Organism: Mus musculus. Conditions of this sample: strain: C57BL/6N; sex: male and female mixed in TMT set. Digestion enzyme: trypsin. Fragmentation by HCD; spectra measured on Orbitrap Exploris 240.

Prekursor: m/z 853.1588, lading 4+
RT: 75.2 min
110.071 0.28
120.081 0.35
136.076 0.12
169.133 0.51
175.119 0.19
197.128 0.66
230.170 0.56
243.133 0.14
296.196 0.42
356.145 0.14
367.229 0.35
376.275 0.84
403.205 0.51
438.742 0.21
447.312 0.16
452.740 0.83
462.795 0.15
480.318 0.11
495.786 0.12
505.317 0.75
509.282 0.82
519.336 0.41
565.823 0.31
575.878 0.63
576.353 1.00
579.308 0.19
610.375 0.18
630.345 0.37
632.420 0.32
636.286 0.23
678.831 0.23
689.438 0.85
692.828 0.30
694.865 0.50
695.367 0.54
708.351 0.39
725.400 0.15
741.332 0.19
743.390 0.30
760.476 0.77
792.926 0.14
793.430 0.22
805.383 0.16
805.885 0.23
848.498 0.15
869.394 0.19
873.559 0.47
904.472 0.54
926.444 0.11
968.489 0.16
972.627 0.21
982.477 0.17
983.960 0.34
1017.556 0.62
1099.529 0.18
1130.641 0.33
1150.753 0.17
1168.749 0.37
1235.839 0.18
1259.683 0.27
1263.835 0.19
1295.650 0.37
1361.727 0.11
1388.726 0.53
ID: [+229.1629]-YC[+57.0215]GFREDNIPQLEDVSQFLQTC[+57.0215]TGFR [90%]
Molecular formula: C146[13C]4H226N39[15N]O47S2 | Calculated monoisotopic mass: 3408.6070 Da | Share of listed intensity explained: 14% | From protein: Phenylalanine-4-hydroxylase (Pah, P16331) | Taxon: Mus musculus | Observed mass: 3408.606 Da | Order not fixed by the main ion series: Y1-N8, P10-Q11, L12-E13, V15-F18, T21-F25
Peak assignments: 120.08 is immonium F; 136.08 is immonium Y; 175.12 is y1; 230.17 is whole tag; 636.29 is b8++; 692.83 is b9++; 741.33 is y6; 805.38 is b11++; 805.89 is b11++ M+1; 869.39 is y7; 926.44 is b13++; 982.48 is y8; 983.96 is b14++
Probable co-eluting peptide: [+229.1629]-HPDEPVLLEEPVVLALAEK[+229.1629], charge 3, m/z 852.83; its peaks: 376.28 is y1; 505.32 is y2; 576.35 is y3; 579.31 is b3; 689.44 is y4; 708.35 is b4; 760.48 is y5; 873.56 is y6; 904.47 is b6; 972.63 is y7; 1017.56 is b7; 1130.64 is b8; 1168.75 is y9; 1259.68 is b9; 1388.73 is b10